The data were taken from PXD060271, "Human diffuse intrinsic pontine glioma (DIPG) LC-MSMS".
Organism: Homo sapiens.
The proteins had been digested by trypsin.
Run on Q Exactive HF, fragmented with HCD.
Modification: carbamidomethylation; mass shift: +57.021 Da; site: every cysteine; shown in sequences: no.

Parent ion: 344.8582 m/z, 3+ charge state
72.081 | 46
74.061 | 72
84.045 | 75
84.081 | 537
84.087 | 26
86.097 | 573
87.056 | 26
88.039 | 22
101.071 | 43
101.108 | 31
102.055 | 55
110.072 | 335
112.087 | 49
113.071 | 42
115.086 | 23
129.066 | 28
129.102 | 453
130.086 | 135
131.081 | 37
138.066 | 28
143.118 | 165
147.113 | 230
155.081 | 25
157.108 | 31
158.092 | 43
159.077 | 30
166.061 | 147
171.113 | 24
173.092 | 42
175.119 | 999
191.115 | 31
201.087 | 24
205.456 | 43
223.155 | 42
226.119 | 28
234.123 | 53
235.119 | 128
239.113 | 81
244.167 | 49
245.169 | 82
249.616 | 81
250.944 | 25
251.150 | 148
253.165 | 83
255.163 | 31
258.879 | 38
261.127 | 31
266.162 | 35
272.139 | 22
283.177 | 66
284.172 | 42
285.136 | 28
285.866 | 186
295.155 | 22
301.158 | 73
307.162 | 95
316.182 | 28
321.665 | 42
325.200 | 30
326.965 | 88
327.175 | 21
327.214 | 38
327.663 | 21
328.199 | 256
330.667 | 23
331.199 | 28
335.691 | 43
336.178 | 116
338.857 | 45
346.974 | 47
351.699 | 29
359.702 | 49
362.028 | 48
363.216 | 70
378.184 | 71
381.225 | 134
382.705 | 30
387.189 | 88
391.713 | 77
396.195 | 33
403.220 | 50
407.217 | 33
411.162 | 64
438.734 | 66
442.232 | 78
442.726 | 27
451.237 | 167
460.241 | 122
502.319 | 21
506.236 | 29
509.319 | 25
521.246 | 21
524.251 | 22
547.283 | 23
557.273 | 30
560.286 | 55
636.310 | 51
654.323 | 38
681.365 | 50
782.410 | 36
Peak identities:
- 147.11: y1 +K
- 74.06: y1^2
- 284.17: y2 +H
- 381.23: y3 +P
- 191.12: y3^2
- 509.32: y4 +K
- 255.16: y4^2
- 681.37: y6 +GD
- 782.41: y7 +T
- 391.71: y7^2
- 460.24: y8^2 +H
- 307.16: y8^3
- 251.15: b2 +IH
- 524.25: b5 +TGD
- 129.10: y1-18
- 130.09: y1-17
- 266.16: y2-18
- 363.22: y3-18
- 382.71: y7-18^2
- 451.24: y8-18^2
- 506.24: b5-18
- 223.16: a2
- 338.86: precursor-18^3
- 411.16: internal HTGD
- 84.08: immonium K-17
- 86.10: immonium L/I
- 88.04: immonium D
- 101.11: immonium K
- 110.07: immonium H
Proposed peptide: IHTGDKPHK (prob. 99%)
Chemical formula: C45H73N15O13
Precursor neutral mass: 1031.553 Da
Order taken from the database: G4-D5